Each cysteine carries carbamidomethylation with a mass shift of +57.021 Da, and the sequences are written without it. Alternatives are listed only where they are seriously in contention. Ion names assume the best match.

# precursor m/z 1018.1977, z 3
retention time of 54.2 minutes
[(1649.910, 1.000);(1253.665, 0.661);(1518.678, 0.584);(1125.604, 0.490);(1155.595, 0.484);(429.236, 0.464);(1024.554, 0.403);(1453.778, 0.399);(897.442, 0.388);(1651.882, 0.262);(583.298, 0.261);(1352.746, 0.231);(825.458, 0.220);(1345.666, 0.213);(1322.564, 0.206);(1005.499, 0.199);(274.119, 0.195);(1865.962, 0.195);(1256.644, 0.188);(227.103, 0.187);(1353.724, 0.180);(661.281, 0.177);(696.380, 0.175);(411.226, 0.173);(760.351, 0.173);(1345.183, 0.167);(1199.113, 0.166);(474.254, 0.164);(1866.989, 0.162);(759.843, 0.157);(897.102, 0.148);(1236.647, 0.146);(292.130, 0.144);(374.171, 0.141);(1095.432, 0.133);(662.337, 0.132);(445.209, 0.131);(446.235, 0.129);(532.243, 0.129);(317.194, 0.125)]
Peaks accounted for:
227.103	int PE
317.194	y3
374.171	int PEF
411.226	b4-H2O
429.236	b4
445.209	int PEFA
446.235	y4
532.243	int PEFAS
583.298	y5
661.281	int PEFASE
696.380	y6
825.458	y16 2+
1024.554	y10
1125.604	y11
1155.595	y22 2+
1199.113	y23 2+
1236.647	y12-NH3
1253.665	y12
1352.746	y13
1453.778	y14
1649.910	y16
1865.962	y18
ID: TVLDINSPEFASEPVTVQTGGTLLHEAAR (fairly high)
Elemental formula: C133H214N36O46 | Theoretical neutral mass: 3051.5513 Da | Source protein: PH domain-containing protein (FUG_LOCUS540, A0A2H3G0A5) | Organism: Gibberella zeae | Neutral mass: 3051.571 Da | Order not fixed by the main ion series: T1-D4, I5-N6, P8-A11, S12-E13, P14-V15, G20-L23, A27-R29

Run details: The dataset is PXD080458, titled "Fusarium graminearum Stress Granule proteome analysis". Sample: Fusarium graminearum. Sample details: extract: stress granule-enriched fraction. Cleavage enzyme: trypsin. Acquisition instrument: Q Exactive.